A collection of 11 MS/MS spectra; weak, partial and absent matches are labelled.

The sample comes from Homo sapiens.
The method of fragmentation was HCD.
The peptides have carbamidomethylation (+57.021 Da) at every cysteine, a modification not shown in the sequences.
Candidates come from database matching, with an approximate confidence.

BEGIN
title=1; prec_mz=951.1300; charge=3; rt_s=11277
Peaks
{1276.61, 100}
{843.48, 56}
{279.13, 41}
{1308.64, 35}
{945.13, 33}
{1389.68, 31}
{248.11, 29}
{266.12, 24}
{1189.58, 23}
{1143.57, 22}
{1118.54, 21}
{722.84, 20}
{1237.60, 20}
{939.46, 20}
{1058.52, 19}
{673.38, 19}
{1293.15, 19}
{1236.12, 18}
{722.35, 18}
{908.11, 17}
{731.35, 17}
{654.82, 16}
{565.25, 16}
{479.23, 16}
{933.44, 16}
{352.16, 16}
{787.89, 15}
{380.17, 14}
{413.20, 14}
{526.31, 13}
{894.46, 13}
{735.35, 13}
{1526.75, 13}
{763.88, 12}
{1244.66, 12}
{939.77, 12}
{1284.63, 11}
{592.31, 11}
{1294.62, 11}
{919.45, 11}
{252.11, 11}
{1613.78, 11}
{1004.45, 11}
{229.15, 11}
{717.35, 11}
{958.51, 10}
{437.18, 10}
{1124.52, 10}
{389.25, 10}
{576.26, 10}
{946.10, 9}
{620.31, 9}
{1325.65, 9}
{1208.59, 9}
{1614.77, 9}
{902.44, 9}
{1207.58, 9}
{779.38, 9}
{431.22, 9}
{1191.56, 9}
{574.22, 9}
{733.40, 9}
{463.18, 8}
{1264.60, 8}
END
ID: GAHNGQGLGNAFLSHISACDGIFHLTR with an M+1 precursor
Probability correct: 90%
Molecular formula: C123H188N40O37S
Protein's organism: Homo sapiens
Precursor neutral mass: 2850.368 Da (M+1 peak)
Residues the ladder does not order: G1-A2, G7-L8, G9-F12, G21-I22, L25-R27
Assignments: {"248.11": "b3-H2O+", "252.11": "internal-HN", "266.12": "b3+", "380.17": "b4+", "389.25": "y3+", "437.18": "b5+", "526.31": "y4+", "565.25": "b6+", "673.38": "y5+", "717.35": "b8-H2O+", "722.35": "b15-H2O++", "722.84": "b15-NH3++", "731.35": "b15++", "735.35": "b8+", "763.88": "y13++", "779.38": "b16-NH3++", "787.89": "b16++", "843.48": "y7+", "908.11": "y25+++", "945.13": "precursor-NH3+++", "958.51": "y8+", "1004.45": "b20++", "1058.52": "y19++", "1118.54": "y9+", "1124.52": "b12+", "1143.57": "y21++", "1189.58": "y10+", "1236.12": "y23++", "1237.60": "b13+", "1276.61": "y11+", "1284.63": "y24-NH3++", "1293.15": "y24++", "1389.68": "y12+", "1526.75": "y13+", "1613.78": "y14+"}

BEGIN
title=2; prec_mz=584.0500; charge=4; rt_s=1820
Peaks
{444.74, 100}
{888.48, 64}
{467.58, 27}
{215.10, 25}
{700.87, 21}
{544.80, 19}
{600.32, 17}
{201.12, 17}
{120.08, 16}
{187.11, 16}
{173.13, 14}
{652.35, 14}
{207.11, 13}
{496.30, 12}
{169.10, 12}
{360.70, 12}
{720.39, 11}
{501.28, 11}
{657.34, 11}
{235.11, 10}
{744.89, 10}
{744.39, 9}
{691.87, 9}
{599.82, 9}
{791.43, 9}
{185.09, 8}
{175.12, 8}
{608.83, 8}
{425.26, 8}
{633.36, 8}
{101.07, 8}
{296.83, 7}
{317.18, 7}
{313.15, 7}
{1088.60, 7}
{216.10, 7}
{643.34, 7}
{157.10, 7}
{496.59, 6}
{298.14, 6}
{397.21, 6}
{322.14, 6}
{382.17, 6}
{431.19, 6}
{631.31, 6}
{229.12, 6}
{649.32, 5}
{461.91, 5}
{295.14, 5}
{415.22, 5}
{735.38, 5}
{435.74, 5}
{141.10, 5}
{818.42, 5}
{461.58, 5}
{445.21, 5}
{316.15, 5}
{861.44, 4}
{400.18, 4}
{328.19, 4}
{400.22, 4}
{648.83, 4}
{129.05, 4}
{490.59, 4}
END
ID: [Acetyl]-NKVDLSFSPSQSLPASHAHLR
Probability correct: 90%
Molecular formula: C102H161N31O32
Protein's organism: Homo sapiens
Precursor neutral mass: 2332.171 Da
Residues the ladder does not order: N1-L5, S6-F7, H19-L20
Assignments: {"101.07": "Imm-Q", "120.08": "Imm-F", "141.10": "internal-PA-CO", "157.10": "internal-SP-CO", "169.10": "internal-PA", "173.13": "internal-LS-CO", "175.12": "y1+", "185.09": "internal-SP", "187.11": "internal-VD-CO", "201.12": "internal-LS", "207.11": "internal-SF-CO", "215.10": "internal-VD", "216.10": "internal-SQ", "229.12": "internal-DL", "235.11": "internal-SF", "295.14": "internal-PSQ-H2O", "296.83": "y8+++", "298.14": "internal-DLS-H2O", "313.15": "internal-PSQ", "316.15": "internal-DLS", "317.18": "y5++", "322.14": "internal-SFS", "328.19": "internal-VDL", "360.70": "y6++", "400.18": "internal-SPSQ", "415.22": "internal-VDLS", "425.26": "y3+", "435.74": "y8-H2O++", "444.74": "y8++", "467.58": "y13+++", "496.30": "y4+", "496.59": "y14+++", "501.28": "y9++", "544.80": "y10++", "599.82": "y11-H2O++", "600.32": "y11-NH3++", "608.83": "y11++", "633.36": "y5+", "643.34": "y12-H2O++", "652.35": "y12++", "691.87": "y13-H2O++", "700.87": "y13++", "720.39": "y6+", "735.38": "y14-H2O++", "744.39": "y14++", "744.89": "y14++ isotope", "791.43": "y7+", "861.44": "y16++", "888.48": "y8+", "1088.60": "y10+"}

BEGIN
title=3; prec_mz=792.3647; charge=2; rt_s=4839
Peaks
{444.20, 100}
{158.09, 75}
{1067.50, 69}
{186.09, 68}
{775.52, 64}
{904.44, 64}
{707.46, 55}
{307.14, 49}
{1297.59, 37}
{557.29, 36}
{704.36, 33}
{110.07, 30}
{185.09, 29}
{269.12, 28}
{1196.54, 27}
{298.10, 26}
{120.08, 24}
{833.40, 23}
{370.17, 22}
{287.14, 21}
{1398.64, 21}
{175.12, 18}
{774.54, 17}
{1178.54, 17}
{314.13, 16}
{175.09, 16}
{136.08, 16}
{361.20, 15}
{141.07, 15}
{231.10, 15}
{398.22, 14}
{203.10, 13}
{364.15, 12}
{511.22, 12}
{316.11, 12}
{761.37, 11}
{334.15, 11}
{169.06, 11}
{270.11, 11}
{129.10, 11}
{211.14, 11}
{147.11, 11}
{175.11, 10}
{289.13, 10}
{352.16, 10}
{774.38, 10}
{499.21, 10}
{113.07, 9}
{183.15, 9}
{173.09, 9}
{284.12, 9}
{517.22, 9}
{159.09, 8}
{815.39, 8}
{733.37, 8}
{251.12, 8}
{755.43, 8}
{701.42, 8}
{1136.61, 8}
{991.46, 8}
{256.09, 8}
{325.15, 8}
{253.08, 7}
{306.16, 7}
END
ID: NATTEYAEFLHCK
Probability correct: 99%
Molecular formula: C69H102N18O23S
Protein's organism: Homo sapiens
Precursor neutral mass: 1582.715 Da
Residues the ladder does not order: N1-A2
Assignments: {"110.07": "Imm-H", "120.08": "Imm-F", "129.10": "y1-H2O+", "136.08": "Imm-Y", "147.11": "y1+", "158.09": "a2+", "169.06": "b2-NH3+", "173.09": "internal-AT", "175.11": "internal-TT-CO", "185.09": "internal-TT-H2O", "186.09": "b2+", "203.10": "internal-TT", "231.10": "internal-TE", "269.12": "b3-H2O+", "270.11": "b3-NH3+", "287.14": "b3+", "289.13": "y2-H2O+", "298.10": "internal-HC", "307.14": "y2+", "364.15": "internal-EYA", "370.17": "b4-H2O+", "398.22": "internal-FLH", "444.20": "y3+", "499.21": "b5-H2O+", "511.22": "internal-YAEF", "517.22": "b5+", "557.29": "y4+", "704.36": "y5+", "815.39": "y6-H2O+", "833.40": "y6+", "904.44": "y7+", "1067.50": "y8+", "1178.54": "y9-H2O+", "1196.54": "y9+", "1297.59": "y10+", "1398.64": "y11+"}

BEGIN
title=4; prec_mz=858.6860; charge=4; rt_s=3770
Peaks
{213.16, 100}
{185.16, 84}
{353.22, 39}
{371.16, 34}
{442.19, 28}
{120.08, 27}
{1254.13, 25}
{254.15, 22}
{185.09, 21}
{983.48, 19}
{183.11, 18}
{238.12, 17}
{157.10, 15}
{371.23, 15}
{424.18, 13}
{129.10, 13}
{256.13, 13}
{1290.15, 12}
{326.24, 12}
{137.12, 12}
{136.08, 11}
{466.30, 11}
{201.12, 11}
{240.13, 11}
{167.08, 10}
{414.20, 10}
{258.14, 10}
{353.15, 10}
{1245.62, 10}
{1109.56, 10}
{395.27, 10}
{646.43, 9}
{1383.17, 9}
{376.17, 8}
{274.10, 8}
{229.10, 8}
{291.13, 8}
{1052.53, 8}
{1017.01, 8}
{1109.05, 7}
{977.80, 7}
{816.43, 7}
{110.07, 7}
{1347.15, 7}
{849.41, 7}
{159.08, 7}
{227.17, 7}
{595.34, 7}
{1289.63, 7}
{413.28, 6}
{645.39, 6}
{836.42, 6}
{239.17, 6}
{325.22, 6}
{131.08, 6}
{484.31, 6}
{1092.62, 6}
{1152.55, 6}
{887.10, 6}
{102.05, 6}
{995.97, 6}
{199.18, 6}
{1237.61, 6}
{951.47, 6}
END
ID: VIISAPSADAPMFVMGVNHEKYDNSLKIISNA
Probability correct: 90%
Molecular formula: C152H243N39O47S2
Protein's organism: Homo sapiens
Precursor neutral mass: 3430.715 Da
Residues the ladder does not order: V1-I2, P6-A8, P11-V14, G16-N18, H19-L26, K27-I29, S30-A32
Assignments: {"102.05": "Imm-E", "110.07": "Imm-H", "120.08": "Imm-F", "129.10": "internal-GV-CO", "131.08": "internal-SA-CO", "136.08": "Imm-Y", "157.10": "internal-GV", "159.08": "internal-SA", "167.08": "internal-PS-H2O", "183.11": "internal-IS-H2O", "185.09": "internal-PS", "185.16": "a2+", "199.18": "internal-II-CO", "201.12": "internal-IS", "213.16": "b2+", "227.17": "internal-II", "229.10": "internal-PM", "238.12": "internal-SAP-H2O", "240.13": "internal-EK-H2O", "256.13": "internal-SAP", "258.14": "internal-EK", "274.10": "y3-NH3+", "291.13": "y3+", "326.24": "b3+", "371.16": "internal-PSAD", "371.23": "y7-NH3++", "376.17": "internal-PMF", "395.27": "b4-H2O+", "413.28": "b4+", "442.19": "internal-PSADA", "466.30": "b5-H2O+", "484.31": "b5+", "645.39": "y6+", "816.43": "y14++", "836.42": "y22+++", "951.47": "y17++", "983.48": "y27+++", "1017.01": "y18++", "1245.62": "y22-NH3++", "1254.13": "y22++", "1289.63": "y23++", "1347.15": "y24++"}

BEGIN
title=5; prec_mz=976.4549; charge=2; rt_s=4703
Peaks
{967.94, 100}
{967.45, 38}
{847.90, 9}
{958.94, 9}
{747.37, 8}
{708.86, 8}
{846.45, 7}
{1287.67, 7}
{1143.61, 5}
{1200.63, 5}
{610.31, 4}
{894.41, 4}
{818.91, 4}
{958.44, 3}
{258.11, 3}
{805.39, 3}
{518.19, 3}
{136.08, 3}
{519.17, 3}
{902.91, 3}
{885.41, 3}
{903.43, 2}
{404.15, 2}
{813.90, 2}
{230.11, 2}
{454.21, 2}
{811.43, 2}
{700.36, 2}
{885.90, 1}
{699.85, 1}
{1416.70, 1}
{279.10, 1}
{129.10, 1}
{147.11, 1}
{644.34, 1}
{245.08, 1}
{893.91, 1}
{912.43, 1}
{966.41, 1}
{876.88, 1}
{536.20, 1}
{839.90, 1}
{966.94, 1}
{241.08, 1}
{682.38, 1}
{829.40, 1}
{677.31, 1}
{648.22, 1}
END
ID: QEYDESGPSIVHRKCF
Probability correct: 99%
Molecular formula: C84H126N24O28S
Precursor neutral mass: 1950.895 Da
Residues the ladder does not order: Y3-D4, P8-I10
Assignments: {"136.08": "Imm-Y", "230.11": "a2+", "241.08": "b2-NH3+", "245.08": "internal-DE", "258.11": "b2+", "279.10": "internal-YD", "404.15": "b3-NH3+", "454.21": "y3+", "518.19": "b4-H2O+", "519.17": "b4-NH3+", "536.20": "b4+", "610.31": "y4+", "644.34": "y11++", "648.22": "b5-NH3+", "699.85": "y12-H2O++", "708.86": "y12++", "747.37": "y5+", "805.39": "b14-NH3++", "813.90": "b14++", "846.45": "y6+", "847.90": "y14++", "885.41": "b15-NH3++", "893.91": "b15++", "903.43": "y15-H2O++", "912.43": "y15++", "967.45": "precursor-H2O++", "967.94": "precursor-NH3++", "1143.61": "y9+", "1200.63": "y10+", "1287.67": "y11+", "1416.70": "y12+"}

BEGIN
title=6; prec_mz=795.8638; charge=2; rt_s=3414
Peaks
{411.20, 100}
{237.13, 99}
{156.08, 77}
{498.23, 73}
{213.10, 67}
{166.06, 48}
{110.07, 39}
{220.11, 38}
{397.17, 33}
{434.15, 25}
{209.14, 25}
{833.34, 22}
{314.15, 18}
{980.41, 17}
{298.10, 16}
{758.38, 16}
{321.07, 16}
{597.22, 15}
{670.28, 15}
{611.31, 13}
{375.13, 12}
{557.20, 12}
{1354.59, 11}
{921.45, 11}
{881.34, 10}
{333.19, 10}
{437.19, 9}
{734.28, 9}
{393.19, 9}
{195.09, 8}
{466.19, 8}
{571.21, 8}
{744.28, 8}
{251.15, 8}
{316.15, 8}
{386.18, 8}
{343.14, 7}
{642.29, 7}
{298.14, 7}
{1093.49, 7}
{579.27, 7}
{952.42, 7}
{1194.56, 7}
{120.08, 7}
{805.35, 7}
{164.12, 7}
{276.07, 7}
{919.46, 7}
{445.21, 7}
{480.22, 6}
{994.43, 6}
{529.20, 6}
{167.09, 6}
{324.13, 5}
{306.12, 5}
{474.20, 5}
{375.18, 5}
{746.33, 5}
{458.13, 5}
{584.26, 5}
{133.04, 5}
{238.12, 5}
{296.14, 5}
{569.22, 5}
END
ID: VHCCLYFISPTGH
Probability correct: 99%
Molecular formula: C71H103N19O19S2
Protein's organism: Homo sapiens
Precursor neutral mass: 1589.713 Da
Residues the ladder does not order: none
Assignments: {"110.07": "Imm-H", "120.08": "Imm-F", "133.04": "Imm-C(cam)", "156.08": "y1+", "195.09": "y2-H2O+", "209.14": "a2+", "213.10": "y2+", "237.13": "b2+", "296.14": "y3-H2O+", "298.10": "internal-HC", "314.15": "y3+", "321.07": "internal-CC", "393.19": "y4-H2O+", "397.17": "b3+", "411.20": "y4+", "434.15": "internal-CCL", "437.19": "internal-CLY", "458.13": "internal-HCC", "480.22": "y5-H2O+", "498.23": "y5+", "529.20": "a4+", "557.20": "b4+", "571.21": "internal-HCCL", "584.26": "internal-CLYF", "597.22": "internal-CCLY", "611.31": "y6+", "642.29": "a5+", "670.28": "b5+", "746.33": "y12++", "758.38": "y7+", "805.35": "a6+", "833.34": "b6+", "921.45": "y8+", "952.42": "a7+", "980.41": "b7+", "1093.49": "b8+", "1194.56": "y10+", "1354.59": "y11+"}

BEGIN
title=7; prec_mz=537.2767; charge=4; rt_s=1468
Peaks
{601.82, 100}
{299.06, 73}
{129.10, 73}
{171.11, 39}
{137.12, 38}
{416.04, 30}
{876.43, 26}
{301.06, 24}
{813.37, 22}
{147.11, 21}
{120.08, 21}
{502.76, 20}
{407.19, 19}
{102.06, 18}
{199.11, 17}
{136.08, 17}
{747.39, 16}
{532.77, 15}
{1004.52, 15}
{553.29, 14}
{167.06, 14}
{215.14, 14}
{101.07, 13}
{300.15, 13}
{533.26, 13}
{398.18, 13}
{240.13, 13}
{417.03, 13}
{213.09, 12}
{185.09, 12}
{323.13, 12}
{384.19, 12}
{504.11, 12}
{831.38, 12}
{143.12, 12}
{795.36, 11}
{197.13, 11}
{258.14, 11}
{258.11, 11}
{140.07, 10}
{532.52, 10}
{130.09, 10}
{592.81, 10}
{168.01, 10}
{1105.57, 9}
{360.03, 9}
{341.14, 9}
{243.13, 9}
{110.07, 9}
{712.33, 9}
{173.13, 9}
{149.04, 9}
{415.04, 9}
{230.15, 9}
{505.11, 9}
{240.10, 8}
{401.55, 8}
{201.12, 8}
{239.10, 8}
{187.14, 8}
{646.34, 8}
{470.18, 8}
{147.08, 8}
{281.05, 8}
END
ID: ETQEKNTLPTKETIEQEK
Probability correct: 99%
Molecular formula: C90H152N24O36
Protein's organism: Homo sapiens
Precursor neutral mass: 2145.078 Da
Residues the ladder does not order: E1-T7, E15-E17
Assignments: {"101.07": "Imm-Q", "102.06": "a1+", "129.10": "y1-H2O+", "130.09": "y1-NH3+", "147.11": "y1+", "213.09": "b2-H2O+", "258.14": "y2-H2O+", "341.14": "b3-H2O+", "401.55": "y10+++", "407.19": "b7-H2O++", "470.18": "b4-H2O+", "502.76": "y8++", "533.26": "y4+", "553.29": "y9++", "592.81": "y10-H2O++", "601.82": "y10++", "646.34": "y5+", "712.33": "b6-H2O+", "747.39": "y6+", "813.37": "b7-H2O+", "831.38": "b7+", "876.43": "y7+", "1004.52": "y8+", "1105.57": "y9+"}

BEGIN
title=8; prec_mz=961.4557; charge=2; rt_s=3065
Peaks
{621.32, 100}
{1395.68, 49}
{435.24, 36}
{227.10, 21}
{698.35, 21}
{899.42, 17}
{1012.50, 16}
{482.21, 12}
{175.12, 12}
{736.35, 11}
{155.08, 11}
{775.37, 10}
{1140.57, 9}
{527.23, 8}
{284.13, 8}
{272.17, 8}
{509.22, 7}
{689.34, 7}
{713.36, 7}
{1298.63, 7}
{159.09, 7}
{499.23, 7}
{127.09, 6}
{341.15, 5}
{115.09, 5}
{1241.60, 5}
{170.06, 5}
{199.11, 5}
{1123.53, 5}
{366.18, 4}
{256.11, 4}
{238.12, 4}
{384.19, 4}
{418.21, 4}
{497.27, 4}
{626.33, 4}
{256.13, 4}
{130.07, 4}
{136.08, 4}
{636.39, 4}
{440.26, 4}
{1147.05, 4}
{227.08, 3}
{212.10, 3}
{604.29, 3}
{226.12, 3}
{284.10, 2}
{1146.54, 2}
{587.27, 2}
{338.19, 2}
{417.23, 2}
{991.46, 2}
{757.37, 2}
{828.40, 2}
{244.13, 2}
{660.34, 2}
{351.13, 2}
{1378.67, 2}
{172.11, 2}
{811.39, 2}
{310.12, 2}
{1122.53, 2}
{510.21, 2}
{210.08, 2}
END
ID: WGGPEPGTQLYDWPYR
Probability correct: 99%
Molecular formula: C91H120N22O25
Protein's organism: Homo sapiens
Precursor neutral mass: 1920.897 Da
Residues the ladder does not order: W1-G3, P4-E5
Assignments: {"127.09": "internal-GP-CO", "136.08": "Imm-Y", "155.08": "internal-GP", "159.09": "Imm-W", "175.12": "y1+", "199.11": "internal-PE-CO", "212.10": "internal-GGP", "227.10": "internal-PE", "238.12": "internal-PGT-H2O", "256.13": "internal-PGT", "284.13": "internal-GPE", "338.19": "y2+", "341.15": "internal-GGPE", "384.19": "internal-PGTQ", "417.23": "y3-H2O+", "418.21": "y3-NH3+", "435.24": "y3+", "497.27": "internal-PGTQL", "499.23": "a5+", "509.22": "b5-H2O+", "527.23": "b5+", "604.29": "y4-NH3+", "621.32": "y4+", "660.34": "internal-PGTQLY", "689.34": "y11-H2O++", "698.35": "y11++", "736.35": "y5+", "811.39": "y13++", "899.42": "y6+", "1012.50": "y7+", "1123.53": "y8-NH3+", "1140.57": "y8+", "1241.60": "y9+", "1298.63": "y10+", "1395.68": "y11+"}

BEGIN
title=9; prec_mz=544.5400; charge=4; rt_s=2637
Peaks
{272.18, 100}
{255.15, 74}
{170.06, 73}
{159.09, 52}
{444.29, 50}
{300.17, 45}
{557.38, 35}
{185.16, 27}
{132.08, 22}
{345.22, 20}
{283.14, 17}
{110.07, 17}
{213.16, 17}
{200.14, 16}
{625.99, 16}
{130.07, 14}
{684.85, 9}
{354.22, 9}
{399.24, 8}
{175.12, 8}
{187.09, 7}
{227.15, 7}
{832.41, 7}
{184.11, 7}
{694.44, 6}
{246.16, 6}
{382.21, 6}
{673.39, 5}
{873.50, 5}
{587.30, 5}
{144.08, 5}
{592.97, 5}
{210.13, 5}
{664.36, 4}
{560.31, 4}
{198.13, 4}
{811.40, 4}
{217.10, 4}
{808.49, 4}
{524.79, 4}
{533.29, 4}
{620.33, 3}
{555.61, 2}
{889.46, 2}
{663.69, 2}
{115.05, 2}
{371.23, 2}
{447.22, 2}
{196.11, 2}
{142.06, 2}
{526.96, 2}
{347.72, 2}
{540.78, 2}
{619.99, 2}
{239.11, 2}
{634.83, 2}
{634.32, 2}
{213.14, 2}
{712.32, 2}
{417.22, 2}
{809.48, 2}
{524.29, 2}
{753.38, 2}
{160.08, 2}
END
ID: WLVLGTHTSDEQNHLVVAR
Probability correct: 99%
Molecular formula: C96H151N29O29
Protein's organism: Homo sapiens
Precursor neutral mass: 2174.131 Da
Residues the ladder does not order: G5-T6, S9-D10, E11-N13
Assignments: {"110.07": "Imm-H", "159.09": "Imm-W", "175.12": "y1+", "185.16": "internal-LV-CO", "213.16": "internal-LV", "239.11": "internal-TH", "246.16": "y2+", "272.18": "a2+", "300.17": "b2+", "345.22": "y3+", "347.72": "y6++", "371.23": "internal-VLGT", "399.24": "b3+", "444.29": "y4+", "524.29": "y9-H2O++", "533.29": "y9++", "557.38": "y5+", "592.97": "y16+++", "625.99": "y17+++", "634.32": "y11++", "634.83": "y11++ isotope", "663.69": "y18+++", "684.85": "y12++", "694.44": "y6+", "753.38": "y13++", "832.41": "y15++"}

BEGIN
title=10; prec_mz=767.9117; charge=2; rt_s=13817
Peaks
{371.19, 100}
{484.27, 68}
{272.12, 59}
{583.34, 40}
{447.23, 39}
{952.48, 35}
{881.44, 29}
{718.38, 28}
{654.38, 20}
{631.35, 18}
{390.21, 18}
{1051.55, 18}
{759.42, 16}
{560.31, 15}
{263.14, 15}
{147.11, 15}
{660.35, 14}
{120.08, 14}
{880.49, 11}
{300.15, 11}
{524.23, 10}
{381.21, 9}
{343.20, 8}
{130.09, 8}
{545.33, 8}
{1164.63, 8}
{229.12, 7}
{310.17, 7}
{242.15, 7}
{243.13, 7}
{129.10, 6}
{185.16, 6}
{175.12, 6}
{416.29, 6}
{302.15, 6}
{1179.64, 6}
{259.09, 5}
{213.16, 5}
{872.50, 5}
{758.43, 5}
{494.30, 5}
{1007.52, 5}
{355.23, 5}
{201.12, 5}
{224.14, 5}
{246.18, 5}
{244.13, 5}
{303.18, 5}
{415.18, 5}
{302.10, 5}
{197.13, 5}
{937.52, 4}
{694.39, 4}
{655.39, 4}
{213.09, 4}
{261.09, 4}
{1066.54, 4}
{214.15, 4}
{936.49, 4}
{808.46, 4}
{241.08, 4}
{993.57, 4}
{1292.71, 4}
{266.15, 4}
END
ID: [Carbamyl]-DIVLVAYSALGSQR
Probability correct: 99%
Molecular formula: C67H111N19O22
Precursor neutral mass: 1533.809 Da
Residues the ladder does not order: D1-I2
Assignments: {"175.12": "y1+", "185.16": "internal-IV-CO", "213.16": "internal-IV", "242.15": "internal-ALG", "244.13": "a2+", "272.12": "b2+", "303.18": "y2+", "343.20": "a3+", "371.19": "b3+", "390.21": "y3+", "447.23": "y4+", "484.27": "b4+", "560.31": "y5+", "583.34": "b5+", "631.35": "y6+", "654.38": "b6+", "718.38": "y7+", "881.44": "y8+", "952.48": "y9+", "1051.55": "y10+", "1164.63": "y11+"}

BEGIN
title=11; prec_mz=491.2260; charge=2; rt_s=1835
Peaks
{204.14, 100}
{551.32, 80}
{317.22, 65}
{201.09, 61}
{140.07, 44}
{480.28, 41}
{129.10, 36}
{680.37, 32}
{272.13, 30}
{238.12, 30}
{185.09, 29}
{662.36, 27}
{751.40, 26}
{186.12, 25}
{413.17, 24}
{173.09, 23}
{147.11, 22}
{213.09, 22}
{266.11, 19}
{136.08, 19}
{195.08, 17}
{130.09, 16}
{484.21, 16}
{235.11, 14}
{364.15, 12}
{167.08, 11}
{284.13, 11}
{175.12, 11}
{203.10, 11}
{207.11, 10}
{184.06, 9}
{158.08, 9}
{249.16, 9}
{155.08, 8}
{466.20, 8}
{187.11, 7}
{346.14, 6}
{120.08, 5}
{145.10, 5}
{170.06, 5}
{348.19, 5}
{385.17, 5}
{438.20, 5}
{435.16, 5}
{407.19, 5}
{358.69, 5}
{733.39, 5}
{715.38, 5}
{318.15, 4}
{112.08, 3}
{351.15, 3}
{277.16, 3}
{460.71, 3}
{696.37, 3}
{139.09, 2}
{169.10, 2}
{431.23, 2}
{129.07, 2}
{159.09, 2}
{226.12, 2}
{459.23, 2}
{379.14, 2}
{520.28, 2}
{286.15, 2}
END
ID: ETAEAYLGQ
Probability correct: 60%
Precursor neutral mass: 980.437 Da
Assignments: {"129.07": "y1-H2O+", "136.08": "Imm-Y", "203.10": "a2+", "213.09": "b2-H2O+", "284.13": "b3-H2O+", "413.17": "b4-H2O+", "484.21": "b5-H2O+"}